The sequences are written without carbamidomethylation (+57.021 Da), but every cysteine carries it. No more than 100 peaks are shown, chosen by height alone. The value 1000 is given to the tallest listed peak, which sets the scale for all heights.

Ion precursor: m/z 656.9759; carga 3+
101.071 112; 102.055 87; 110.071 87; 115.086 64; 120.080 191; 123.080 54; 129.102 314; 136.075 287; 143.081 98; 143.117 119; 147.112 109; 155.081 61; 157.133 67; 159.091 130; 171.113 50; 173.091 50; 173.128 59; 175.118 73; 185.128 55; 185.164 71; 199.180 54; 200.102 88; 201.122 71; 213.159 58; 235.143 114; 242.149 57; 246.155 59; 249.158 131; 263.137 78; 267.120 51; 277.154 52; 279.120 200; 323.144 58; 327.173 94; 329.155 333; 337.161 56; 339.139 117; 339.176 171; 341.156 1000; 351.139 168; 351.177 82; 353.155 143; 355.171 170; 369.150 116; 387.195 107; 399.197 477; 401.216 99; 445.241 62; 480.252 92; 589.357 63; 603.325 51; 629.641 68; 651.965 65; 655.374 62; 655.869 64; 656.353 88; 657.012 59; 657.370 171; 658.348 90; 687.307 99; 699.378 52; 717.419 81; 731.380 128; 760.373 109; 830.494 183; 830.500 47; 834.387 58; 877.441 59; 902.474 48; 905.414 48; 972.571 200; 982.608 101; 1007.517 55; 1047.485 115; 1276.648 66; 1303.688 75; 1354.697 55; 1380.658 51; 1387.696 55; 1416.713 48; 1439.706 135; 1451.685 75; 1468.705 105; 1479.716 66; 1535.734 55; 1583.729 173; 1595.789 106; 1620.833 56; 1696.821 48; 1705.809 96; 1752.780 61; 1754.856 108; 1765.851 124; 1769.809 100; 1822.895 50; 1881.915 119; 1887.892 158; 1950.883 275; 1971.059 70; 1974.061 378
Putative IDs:
1. QAWDQM[Oxidation]M[Oxidation]STLKELEAR (high, 90%)
Theoretical neutral mass: 1967.9081 Da
Precursor error: -1.1 ppm
Explained intensity: 12%
Cleavages seen: 5 of 15
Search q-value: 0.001
Protein's organism: Mus musculus
Observed mass: 1967.906 Da
Residues whose order the peaks leave open: Q1-A2, Q5-E14
Marked peaks:
a_1 101.071
Imm-E 102.055
Imm-W 159.091
y_1 175.118
b_2 200.102
y_2 246.155
b_3-NH3 369.150
y_11-CH4SO 1276.648
y_12-NH3 1451.685
y_12 1468.705
y_13 1583.729
y_14-CH4SO 1705.809
y_14-NH3 1752.780
y_14 1769.809

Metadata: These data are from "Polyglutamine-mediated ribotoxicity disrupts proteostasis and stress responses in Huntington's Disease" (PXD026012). Organisms in this study: Homo sapiens and Mus musculus. Recorded for this sample: method: HCD, Orbitrap MS/MS peak list (MaxQuant). Protease used: trypsin. The peak lists were processed by MaxQuant, which moves fragments of known charge to their 1+ m/z.